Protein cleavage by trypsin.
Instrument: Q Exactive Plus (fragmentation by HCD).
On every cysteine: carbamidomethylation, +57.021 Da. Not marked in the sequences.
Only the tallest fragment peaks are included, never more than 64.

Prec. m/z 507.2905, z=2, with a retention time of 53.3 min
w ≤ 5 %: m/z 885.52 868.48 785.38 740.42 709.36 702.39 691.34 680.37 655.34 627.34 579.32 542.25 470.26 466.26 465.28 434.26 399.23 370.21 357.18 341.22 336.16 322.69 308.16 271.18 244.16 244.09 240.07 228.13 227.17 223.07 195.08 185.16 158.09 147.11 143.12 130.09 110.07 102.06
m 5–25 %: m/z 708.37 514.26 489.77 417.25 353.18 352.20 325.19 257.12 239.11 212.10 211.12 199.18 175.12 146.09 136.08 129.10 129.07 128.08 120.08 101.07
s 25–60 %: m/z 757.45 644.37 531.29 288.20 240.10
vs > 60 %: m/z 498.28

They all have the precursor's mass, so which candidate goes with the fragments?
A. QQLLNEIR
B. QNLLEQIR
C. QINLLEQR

Answer A: QQLLNEIR.

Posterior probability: 0.99
Identified fragments: 101.07 (a(1)); 102.06 (imm(E)); 158.09 (y(1)-NH3); 175.12 (y(1)); 199.18 (int LL-CO); 227.17 (int LL); 228.13 (int LN); 239.11 (b(2)-H2O); 240.10 (b(2)-NH3); 244.09 (int NE); 257.12 (b(2)); 271.18 (y(2)-NH3); 288.20 (y(2)); 322.69 (y(5)^2); 341.22 (int LLN); 352.20 (b(3)-H2O); 353.18 (b(3)-NH3); 357.18 (int LNE); 370.21 (b(3)); 399.23 (y(3)-H2O); 417.25 (y(3)); 434.26 (y(7)-H2O^2); 465.28 (b(4)-H2O); 466.26 (b(4)-NH3); 470.26 (int LLNE); 498.28 (parent-H2O^2); 514.26 (y(4)-NH3); 531.29 (y(4)); 579.32 (b(5)-H2O); 627.34 (y(5)-NH3); 644.37 (y(5)); 708.37 (b(6)-H2O); 740.42 (y(6)-NH3); 757.45 (y(6)); 885.52 (y(7))